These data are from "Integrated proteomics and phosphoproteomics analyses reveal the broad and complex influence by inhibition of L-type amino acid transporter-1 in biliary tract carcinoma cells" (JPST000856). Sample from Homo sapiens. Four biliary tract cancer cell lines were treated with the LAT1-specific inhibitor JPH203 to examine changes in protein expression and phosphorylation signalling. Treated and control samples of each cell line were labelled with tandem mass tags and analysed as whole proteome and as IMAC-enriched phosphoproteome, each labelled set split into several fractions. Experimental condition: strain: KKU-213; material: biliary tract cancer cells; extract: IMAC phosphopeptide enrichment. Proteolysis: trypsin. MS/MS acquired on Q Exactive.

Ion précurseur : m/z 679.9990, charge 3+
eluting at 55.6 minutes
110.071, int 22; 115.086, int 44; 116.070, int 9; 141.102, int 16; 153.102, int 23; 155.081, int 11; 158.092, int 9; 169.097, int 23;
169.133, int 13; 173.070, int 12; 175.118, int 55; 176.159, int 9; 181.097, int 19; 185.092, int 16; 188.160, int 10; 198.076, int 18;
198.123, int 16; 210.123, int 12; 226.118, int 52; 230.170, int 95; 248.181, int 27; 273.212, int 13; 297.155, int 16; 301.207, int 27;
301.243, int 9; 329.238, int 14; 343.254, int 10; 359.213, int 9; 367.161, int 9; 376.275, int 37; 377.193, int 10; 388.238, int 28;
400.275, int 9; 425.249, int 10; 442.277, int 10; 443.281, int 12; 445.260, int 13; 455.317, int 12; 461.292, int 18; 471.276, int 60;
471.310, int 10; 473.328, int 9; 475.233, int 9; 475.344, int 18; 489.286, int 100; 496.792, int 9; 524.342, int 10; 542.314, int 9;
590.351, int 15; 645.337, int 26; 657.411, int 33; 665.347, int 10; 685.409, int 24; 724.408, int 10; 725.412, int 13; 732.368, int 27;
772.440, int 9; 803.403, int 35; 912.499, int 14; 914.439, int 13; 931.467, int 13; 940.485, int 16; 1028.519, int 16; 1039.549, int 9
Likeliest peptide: [TMT6plex]-ASTPVSGT[Phospho]PQASPMIER [98%]
Modifications: a TMT 6/10/11-plex tag on the N-terminus and phosphorylation on T8
Theoretical neutral mass: 2036.9805 Da
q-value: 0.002
Protein match: BAR/IMD domain-containing adapter protein 2-like 1 (BAIAP2L1, Q9UHR4)
Protein positions: 250-266
Measured neutral mass: 2036.975 Da
Peptide ends: one end was not made by the enzyme
Residues whose order the peaks leave open: P4-V5, G7-T8, P13-E16
Ions assigned: 158.09 = y1-NH3, 175.12 = y1, 230.17 = tag ion, 273.21 = a1, 297.16 = internal PQA, 301.21 = b1, 388.24 = b2, 461.29 = a3, 471.28 = b3-H2O, 489.29 = b3, 645.34 = y5, 657.41 = a5, 685.41 = b5, 732.37 = y6, 772.44 = b6, 803.40 = y7, 912.50 = b8-H3PO4, 914.44 = y8-NH3, 931.47 = y8, 1028.52 = y9